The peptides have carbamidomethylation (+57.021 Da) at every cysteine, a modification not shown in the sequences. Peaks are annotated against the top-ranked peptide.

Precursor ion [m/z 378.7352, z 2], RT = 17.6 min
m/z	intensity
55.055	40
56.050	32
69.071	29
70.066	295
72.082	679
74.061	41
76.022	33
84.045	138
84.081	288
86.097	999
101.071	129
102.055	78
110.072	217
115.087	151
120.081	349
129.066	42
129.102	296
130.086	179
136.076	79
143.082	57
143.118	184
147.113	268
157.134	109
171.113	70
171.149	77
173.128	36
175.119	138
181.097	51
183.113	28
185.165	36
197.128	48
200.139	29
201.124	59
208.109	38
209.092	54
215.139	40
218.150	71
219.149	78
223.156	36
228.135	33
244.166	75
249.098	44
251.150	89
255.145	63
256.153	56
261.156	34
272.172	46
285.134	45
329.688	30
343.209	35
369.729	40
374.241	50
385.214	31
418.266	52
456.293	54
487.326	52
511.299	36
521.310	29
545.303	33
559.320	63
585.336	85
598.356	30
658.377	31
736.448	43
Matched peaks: 147.11 y1 | 218.15 y2 | 418.27 y4 | 129.10 y1-H2O | 130.09 y1-NH3 | 200.14 y2-H2O | 201.12 y2-NH3 | 208.11 b2-H2O | 209.09 b2-NH3 | 521.31 b5-H2O | 101.07 a1 | 369.73 precursor-H2O++ | 70.07 imm(P) | 84.05 imm(Q-NH3) | 84.08 imm(K-NH3) | 86.10 imm(L/I)
Peptide matches: {"QPLSLAK": "probable, 85%", "anything else": "outside chance, 15%"}
Chemical formula: C34H61N9O10; Explained intensity: 44%; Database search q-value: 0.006; Measured neutral mass: 755.456 Da; Order not fixed by the main ion series: Q1-L3, S4-L5

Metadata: Proteins were cut into peptides with trypsin. The peptide ions were fragmented by HCD.